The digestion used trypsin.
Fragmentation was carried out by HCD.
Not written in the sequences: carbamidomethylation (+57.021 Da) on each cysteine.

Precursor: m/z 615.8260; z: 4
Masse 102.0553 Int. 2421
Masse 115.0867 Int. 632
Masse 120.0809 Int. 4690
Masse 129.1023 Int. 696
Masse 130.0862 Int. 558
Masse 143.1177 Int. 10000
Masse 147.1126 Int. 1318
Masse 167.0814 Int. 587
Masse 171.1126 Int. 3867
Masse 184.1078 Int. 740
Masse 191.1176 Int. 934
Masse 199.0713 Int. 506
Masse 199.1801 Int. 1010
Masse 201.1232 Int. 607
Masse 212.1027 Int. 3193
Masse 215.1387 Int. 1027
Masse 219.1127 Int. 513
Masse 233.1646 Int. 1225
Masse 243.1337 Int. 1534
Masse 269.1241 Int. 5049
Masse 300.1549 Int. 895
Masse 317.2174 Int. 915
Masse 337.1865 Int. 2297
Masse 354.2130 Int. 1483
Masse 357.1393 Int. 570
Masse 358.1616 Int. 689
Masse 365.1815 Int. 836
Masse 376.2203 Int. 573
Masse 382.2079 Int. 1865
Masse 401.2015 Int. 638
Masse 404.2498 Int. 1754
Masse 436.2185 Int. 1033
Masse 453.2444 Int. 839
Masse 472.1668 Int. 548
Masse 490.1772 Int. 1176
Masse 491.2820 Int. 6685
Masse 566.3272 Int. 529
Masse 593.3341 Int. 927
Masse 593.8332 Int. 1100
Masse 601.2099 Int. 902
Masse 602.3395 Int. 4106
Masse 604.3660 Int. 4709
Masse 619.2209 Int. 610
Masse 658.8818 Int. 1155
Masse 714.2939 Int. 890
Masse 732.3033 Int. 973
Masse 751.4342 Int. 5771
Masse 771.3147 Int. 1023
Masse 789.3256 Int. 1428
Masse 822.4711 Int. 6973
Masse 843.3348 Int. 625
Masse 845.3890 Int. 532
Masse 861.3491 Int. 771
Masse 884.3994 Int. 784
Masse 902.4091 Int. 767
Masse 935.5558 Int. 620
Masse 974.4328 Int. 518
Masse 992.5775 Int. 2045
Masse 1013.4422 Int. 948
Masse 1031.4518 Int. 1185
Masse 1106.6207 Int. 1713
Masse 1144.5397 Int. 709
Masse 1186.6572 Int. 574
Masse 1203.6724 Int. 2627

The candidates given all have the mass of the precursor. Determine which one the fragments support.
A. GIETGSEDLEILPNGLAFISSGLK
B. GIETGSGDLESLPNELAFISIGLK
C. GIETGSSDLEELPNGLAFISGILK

GIETGSEDLEILPNGLAFISSGLK, choice A.

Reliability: high, 99%
What each peak is: {"y1": 147.1126, "y3": 317.2174, "y4": 404.2498, "y5": 491.2820, "y6": 604.3660, "y7": 751.4342, "y7^2": 376.2203, "y8": 822.4711, "y9": 935.5558, "y10": 992.5775, "y11": 1106.6207, "y12": 1203.6724, "y12^2": 602.3395, "y13^2": 658.8818, "b2": 171.1126, "b3": 300.1549, "b4": 401.2015, "b8": 789.3256, "b9": 902.4091, "b10": 1031.4518, "b11": 1144.5397, "y1-18": 129.1023, "y1-17": 130.0862, "y12-18^2": 593.3341, "b8-18": 771.3147, "b9-18": 884.3994, "b10-18": 1013.4422, "a2": 143.1177, "internal PN-28": 184.1078, "internal AF-28": 191.1176, "internal IS": 201.1232, "internal PN": 212.1027, "internal IE-28": 215.1387, "internal AF": 219.1127, "internal IE": 243.1337, "internal PNG": 269.1241, "internal EDL": 358.1616, "internal LPNG": 382.2079, "internal PNGLA": 453.2444, "E immonium": 102.0553, "F immonium": 120.0809, "y12-18^2 iso1": 593.8332}